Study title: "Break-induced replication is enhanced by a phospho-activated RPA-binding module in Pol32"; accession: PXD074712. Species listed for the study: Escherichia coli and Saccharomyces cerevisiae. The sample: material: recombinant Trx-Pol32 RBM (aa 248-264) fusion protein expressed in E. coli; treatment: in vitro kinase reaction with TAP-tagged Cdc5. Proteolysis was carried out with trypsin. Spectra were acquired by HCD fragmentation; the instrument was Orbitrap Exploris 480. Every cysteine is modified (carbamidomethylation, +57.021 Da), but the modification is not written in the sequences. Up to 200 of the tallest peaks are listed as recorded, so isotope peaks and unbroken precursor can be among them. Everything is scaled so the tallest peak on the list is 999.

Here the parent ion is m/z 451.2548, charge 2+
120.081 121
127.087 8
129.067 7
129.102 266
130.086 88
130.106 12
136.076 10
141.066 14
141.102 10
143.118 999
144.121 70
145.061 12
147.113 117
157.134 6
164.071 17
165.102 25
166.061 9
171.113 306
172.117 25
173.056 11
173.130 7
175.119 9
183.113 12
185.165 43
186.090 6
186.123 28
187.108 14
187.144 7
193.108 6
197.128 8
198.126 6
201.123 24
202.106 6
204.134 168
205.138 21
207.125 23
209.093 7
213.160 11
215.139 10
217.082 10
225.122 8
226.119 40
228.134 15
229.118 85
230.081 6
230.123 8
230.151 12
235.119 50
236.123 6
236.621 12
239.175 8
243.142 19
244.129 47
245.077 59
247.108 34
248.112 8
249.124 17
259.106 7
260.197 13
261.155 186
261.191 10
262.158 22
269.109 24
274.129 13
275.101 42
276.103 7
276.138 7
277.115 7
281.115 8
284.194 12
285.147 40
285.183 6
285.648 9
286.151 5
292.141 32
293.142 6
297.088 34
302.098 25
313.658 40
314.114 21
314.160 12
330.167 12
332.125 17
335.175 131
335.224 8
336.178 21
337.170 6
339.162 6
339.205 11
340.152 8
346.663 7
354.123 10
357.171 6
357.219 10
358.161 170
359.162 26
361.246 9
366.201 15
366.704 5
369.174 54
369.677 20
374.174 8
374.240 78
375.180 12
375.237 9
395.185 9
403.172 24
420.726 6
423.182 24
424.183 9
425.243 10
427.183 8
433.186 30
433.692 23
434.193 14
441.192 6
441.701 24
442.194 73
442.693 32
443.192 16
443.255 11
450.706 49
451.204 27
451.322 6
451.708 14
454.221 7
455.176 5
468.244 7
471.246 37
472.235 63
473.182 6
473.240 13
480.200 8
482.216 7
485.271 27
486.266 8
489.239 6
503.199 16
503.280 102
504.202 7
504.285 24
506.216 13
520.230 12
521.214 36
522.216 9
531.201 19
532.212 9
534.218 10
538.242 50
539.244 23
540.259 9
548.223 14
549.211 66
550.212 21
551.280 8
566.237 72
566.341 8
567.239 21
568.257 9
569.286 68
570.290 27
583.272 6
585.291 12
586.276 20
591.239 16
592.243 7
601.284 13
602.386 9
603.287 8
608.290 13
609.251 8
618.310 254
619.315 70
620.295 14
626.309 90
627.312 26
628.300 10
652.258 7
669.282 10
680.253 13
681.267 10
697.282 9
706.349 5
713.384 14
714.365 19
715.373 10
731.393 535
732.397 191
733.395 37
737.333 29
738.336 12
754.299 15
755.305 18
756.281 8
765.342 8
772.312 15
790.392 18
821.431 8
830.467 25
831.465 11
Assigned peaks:
m/z 129.102: y1-H2O
m/z 130.086: y1-NH3
m/z 130.106: y1-H2O isotope
m/z 143.118: a2
m/z 144.121: a2 isotope
m/z 147.113: y1
m/z 171.113: b2
m/z 172.117: b2 isotope
m/z 185.165: internal VL-CO
m/z 201.123: internal LD-CO
m/z 213.160: internal VL
m/z 217.082: internal DE-CO
m/z 228.134: internal LN
m/z 229.118: internal LD
m/z 230.123: internal LD isotope
m/z 243.142: y4-H2O++
m/z 244.129: y2-NH3
m/z 245.077: internal DE
m/z 261.155: y2
m/z 262.158: y2 isotope
m/z 284.194: b3
m/z 340.152: internal LDE-H2O
m/z 358.161: internal LDE
m/z 359.162: internal LDE isotope
m/z 366.201: y6++
m/z 366.704: y6++ isotope
m/z 374.240: y3
m/z 471.246: internal LDEL
m/z 485.271: y4-H2O
m/z 503.280: y4
m/z 504.285: y4 isotope
m/z 601.284: y5-NH3
m/z 618.310: y5
m/z 619.315: y5 isotope
m/z 713.384: y6-H2O
m/z 714.365: y6-NH3
m/z 715.373: y6-NH3 isotope
m/z 731.393: y6
m/z 732.397: y6 isotope
m/z 733.395: y6 2nd isotope
m/z 830.467: y7
m/z 831.465: y7 isotope
Candidate: AVLDELNK, confident
Theoretical neutral mass: 900.4916 Da
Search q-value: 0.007
Protein's organism: Escherichia coli
Precursor neutral mass: 900.495 Da
Order taken from the database: none